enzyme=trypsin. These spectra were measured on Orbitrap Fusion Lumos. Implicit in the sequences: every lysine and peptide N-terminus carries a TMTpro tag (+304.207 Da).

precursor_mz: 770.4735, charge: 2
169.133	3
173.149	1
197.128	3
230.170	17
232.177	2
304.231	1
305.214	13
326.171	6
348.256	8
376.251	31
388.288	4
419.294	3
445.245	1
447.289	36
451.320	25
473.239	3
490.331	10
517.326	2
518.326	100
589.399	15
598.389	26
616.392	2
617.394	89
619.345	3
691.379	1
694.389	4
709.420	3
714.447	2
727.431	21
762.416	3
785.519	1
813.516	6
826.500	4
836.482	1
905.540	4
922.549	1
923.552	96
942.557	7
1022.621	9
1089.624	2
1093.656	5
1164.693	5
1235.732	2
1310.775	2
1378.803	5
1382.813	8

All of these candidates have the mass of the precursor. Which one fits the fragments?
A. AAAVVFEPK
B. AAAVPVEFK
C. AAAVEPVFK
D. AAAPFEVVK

Candidate B: AAAVPVEFK.

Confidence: 0.99
Peaks accounted for: 518.326: b3 | 923.552: y5 | 617.394: b4 | 447.289: b2 | 376.251: b1 | 598.389: y2 | 451.320: y1 | 727.431: y3 | 589.399: a4 | 305.214: whole tag | 490.331: a3 | 1022.621: y6 | 348.256: a1 | 942.557: b7 | 813.516: b6 | 326.171: internal PVE | 1164.693: y8 | 1093.656: y7 | 826.500: y4 | 905.540: y5-H2O | 419.294: a2 | 197.128: internal VP | 709.420: y3-H2O | 169.133: internal VP-CO | 473.239: internal PVEF | 1089.624: b8 | 714.447: b5 | 785.519: a6